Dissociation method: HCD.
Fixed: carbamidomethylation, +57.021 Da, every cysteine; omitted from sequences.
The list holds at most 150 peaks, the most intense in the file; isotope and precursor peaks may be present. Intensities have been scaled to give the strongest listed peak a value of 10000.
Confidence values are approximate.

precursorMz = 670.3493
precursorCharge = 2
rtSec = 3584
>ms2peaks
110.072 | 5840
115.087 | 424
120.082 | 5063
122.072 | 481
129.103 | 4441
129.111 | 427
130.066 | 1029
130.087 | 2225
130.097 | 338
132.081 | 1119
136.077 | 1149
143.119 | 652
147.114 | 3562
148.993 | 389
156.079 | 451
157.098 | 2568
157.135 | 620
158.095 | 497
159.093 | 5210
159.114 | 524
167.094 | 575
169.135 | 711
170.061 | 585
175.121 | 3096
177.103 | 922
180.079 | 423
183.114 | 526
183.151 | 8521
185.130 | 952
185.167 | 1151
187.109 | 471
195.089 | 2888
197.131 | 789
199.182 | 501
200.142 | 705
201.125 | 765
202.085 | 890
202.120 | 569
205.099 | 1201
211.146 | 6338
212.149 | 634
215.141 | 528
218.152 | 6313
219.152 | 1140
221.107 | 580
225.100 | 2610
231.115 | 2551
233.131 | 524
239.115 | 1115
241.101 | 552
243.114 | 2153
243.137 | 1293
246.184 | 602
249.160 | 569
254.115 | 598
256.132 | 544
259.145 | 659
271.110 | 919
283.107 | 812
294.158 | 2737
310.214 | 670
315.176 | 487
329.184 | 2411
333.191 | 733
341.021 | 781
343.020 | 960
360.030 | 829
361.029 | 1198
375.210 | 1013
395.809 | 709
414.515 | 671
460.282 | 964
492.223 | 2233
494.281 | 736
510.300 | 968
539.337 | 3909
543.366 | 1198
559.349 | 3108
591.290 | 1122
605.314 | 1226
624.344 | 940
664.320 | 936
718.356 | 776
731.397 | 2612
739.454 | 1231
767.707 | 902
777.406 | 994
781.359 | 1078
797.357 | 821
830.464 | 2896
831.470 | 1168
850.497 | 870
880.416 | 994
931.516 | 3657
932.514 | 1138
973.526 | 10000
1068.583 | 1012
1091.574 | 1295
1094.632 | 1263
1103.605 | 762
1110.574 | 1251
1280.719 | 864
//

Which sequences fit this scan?
SPSHTVGDVLEAK - 0.99

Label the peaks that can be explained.
imm. H 110.072
y1-H2O 129.103
y1-NH3 130.087
y1 147.114
a2 157.098
y2-H2O 200.142
y2-NH3 201.125
y2 218.152
b3-H2O 254.115
y3-H2O 329.184
y4 460.282
b5-H2O 492.223
y5 559.349
b6-H2O 591.290
y7 731.397
b8 781.359
y8 830.464
y8 13C 831.470
b9 880.416
y9 931.516
y9 13C 932.514
y10 1068.583

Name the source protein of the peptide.
Inosine-5'-monophosphate dehydrogenase 1 (IMPDH1, P20839), residues 122 to 134.

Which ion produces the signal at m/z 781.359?
Peak at m/z 781.359, assigned b8: the first 8 residues (SPSHTVGD), charge 1+.

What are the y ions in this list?
y1, y2, y4, y5, y7, y8, y9 and y10.

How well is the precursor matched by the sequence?
m/z calculated: 670.3462. Resulting error: +4.6 ppm.